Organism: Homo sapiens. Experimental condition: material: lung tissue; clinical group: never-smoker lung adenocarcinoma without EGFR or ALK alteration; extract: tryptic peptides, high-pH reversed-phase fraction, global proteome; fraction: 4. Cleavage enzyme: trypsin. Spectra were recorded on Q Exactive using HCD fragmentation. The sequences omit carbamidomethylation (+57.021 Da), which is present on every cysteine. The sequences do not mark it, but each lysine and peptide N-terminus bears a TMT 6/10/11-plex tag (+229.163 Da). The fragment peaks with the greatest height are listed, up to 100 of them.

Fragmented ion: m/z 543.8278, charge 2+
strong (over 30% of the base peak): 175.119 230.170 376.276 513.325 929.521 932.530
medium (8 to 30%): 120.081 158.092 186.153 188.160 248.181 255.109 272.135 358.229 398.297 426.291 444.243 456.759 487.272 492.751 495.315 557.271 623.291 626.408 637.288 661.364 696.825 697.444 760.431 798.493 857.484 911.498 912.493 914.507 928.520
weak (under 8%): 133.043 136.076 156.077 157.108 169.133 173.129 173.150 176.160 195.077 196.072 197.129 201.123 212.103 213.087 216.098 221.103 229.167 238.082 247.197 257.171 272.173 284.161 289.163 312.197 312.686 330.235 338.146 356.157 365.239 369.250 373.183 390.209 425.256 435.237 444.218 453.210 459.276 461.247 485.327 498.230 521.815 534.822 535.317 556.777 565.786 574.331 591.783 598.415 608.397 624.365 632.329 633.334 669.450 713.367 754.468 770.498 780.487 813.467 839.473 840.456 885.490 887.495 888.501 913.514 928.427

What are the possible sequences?
PVSIATNR (0.99)

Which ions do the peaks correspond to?
y1-18 157.108, y1-17 158.092, y1 175.119, intact tag 230.170, y2-17 272.135, y2 289.163, y3-17 373.183, y3 390.209, a2 398.297, b2 426.291, y4-17 444.218, y4 461.247, a3 485.327, b3-18 495.315, b3 513.325, parent-18(2+) 534.822, parent-17(2+) 535.317, y5 574.331, a4 598.415, b4-18 608.397, b4 626.408, y6 661.364, a5 669.450, b5 697.444, y7 760.431, a6 770.498, b6-18 780.487, b6 798.493

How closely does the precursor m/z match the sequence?
We calculate m/z 543.8271, so the error is +1.3 ppm.

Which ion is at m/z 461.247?
Assignment for m/z 461.247: y4, i.e. the last 4 residues (ATNR), charge 1+.

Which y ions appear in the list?
y1, y2, y3, y4, y5, y6 and y7.

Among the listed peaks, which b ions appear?
b2, b3, b4, b5 and b6.